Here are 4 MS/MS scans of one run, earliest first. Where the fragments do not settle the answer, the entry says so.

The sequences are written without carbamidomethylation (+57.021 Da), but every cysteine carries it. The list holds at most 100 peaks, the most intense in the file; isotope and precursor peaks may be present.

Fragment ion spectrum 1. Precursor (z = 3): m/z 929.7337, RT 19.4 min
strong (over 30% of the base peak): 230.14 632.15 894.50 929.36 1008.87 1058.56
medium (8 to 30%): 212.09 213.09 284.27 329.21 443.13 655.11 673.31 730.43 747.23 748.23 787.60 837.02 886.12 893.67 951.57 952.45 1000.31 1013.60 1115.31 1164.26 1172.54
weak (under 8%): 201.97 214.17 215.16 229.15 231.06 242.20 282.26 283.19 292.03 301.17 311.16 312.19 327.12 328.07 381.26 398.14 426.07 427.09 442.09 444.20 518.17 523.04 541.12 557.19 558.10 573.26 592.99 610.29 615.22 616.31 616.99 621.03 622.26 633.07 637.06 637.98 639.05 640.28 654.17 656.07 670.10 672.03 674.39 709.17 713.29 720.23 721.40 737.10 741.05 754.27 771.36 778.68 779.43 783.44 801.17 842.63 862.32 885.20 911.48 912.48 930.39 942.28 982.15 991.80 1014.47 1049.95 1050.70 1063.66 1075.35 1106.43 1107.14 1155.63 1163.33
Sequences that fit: {"DNVDNNVNDNVNN(deam)NRVNDDNNNDR": 0.25, "DNVDNNVNDNVN(deam)NNRVNDDNNNDR": 0.25, "DNVDNNVNDNVNNNRVNDDNNNDR at M+1": 0.15, "DNVDNNVNDN(deam)VNNNRVNDDNNNDR": 0.10}
Deamidation and a 13C precursor both add about 1 Da.
Ions assigned, taking the likeliest candidate: 212.09 = b2-18, 213.09 = b2-17, 230.14 = b2, 329.21 = b3, 443.13 = b8^2, 518.17 = y4, 632.15 = y5, 633.07 = y5 iso1, 655.11 = b6-17 or b12-18^2, 673.31 = y11^2 or y17^3, 747.23 = y6, 748.23 = y6 iso1, 771.36 = b7, 787.60 = y13^2, 862.32 = y7, 894.50 = y15^2, 1000.31 = b9, 1008.87 = y17^2, 1058.56 = y18^2, 1075.35 = y9, 1115.31 = y19^2, 1172.54 = y20^2

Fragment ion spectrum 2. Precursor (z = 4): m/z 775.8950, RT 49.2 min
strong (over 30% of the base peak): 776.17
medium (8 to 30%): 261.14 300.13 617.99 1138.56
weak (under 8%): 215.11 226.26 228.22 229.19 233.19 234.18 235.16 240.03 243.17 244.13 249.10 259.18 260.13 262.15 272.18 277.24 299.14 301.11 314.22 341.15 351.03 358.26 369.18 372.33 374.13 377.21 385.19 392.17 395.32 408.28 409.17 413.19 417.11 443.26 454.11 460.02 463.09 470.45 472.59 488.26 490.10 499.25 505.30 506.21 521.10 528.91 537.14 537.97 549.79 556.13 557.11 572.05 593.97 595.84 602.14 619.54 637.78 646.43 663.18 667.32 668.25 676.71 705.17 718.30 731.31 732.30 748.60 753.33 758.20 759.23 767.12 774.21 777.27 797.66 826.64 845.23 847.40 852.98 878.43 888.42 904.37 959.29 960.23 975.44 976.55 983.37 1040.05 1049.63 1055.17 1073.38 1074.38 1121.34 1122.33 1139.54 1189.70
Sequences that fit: {"KTQFIIFNEEQQPYFLPEGFHHPPR at M+1": 0.95}
PTMs: none
Source protein: Sensor histidine kinase YclK (yclK, P94414)
Ions assigned: 272.18 = y2, 341.15 = b3-17, 351.03 = y3-18, 358.26 = b3, 369.18 = y3, 505.30 = b4, 731.31 = b6, 748.60 = y12^2, 797.66 = y13^2, 847.40 = y7, 878.43 = b7, 1073.38 = y9, 1074.38 = y9 iso1, 1121.34 = b9

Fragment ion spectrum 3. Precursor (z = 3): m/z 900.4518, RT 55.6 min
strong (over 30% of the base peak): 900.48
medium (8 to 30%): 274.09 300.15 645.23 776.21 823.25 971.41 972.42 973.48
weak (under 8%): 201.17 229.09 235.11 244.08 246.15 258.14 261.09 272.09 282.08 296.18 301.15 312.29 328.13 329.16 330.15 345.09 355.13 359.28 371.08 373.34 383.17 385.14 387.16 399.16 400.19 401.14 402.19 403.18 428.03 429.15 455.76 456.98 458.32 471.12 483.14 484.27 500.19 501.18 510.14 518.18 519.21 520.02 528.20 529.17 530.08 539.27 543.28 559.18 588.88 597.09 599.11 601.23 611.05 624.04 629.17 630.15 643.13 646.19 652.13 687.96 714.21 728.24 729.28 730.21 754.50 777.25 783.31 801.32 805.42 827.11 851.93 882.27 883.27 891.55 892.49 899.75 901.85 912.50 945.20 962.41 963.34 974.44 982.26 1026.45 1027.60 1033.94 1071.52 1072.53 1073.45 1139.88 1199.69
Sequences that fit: {"LCIAPTGSISYVQSSTASVMPIMER at M+1": 0.90}
PTMs: only the fixed ones
Source protein: Ribonucleoside-diphosphate reductase subunit alpha (nrdE, P50620)
Ions assigned: 274.09 = b2, 387.16 = b3, 645.23 = y5, 646.19 = y5 iso1, 776.21 = y6, 777.25 = y6 iso1, 912.50 = b18^2, 962.41 = y8, 963.34 = y8 iso1, 972.42 = a10, 1027.60 = b20^2, 1072.53 = y20^2

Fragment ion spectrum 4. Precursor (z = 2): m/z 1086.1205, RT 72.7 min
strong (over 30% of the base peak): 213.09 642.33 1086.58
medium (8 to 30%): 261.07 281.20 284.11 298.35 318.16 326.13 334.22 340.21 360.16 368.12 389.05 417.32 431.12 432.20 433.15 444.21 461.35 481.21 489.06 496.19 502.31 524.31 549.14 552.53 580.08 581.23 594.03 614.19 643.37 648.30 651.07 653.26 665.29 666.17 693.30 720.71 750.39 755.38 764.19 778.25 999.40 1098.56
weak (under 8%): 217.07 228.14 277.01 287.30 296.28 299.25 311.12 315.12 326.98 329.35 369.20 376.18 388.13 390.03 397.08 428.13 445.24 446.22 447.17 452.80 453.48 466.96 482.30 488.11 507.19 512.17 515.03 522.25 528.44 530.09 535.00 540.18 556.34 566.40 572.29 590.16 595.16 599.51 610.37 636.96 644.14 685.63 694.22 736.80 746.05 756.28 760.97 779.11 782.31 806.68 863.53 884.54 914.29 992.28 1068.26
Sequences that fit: {"LVIYGFLAPVVN(deam)ELPIEGVK": 0.98}
PTMs: deamidation on N12
Source protein: Iron-sulfur cluster assembly protein SufD (sufD, O32165)
Ions assigned: 213.09 = b2, 228.14 = y2-18, 326.13 = b3, 432.20 = y4, 642.33 = y6, 643.37 = y6 iso1, 665.29 = a6, 693.30 = b6, 694.22 = b6 iso1, 755.38 = y7, 756.28 = y7 iso1, 884.54 = y8, 999.40 = y9, 1098.56 = y10

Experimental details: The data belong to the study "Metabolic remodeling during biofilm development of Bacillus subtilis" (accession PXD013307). The sample was sourced from Bacillus subtilis subsp. subtilis NCIB 3610 = ATCC 6051 = DSM 10. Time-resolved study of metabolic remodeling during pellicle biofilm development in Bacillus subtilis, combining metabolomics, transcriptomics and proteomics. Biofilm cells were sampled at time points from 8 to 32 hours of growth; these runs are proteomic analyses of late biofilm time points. Recorded for this sample: strain: NCIB 3610; material: pellicle biofilm cells; time: 32 h. The digest was prepared with trypsin. Fragmentation mode: HCD. The fragment scans are low resolution (about ±0.5 m/z).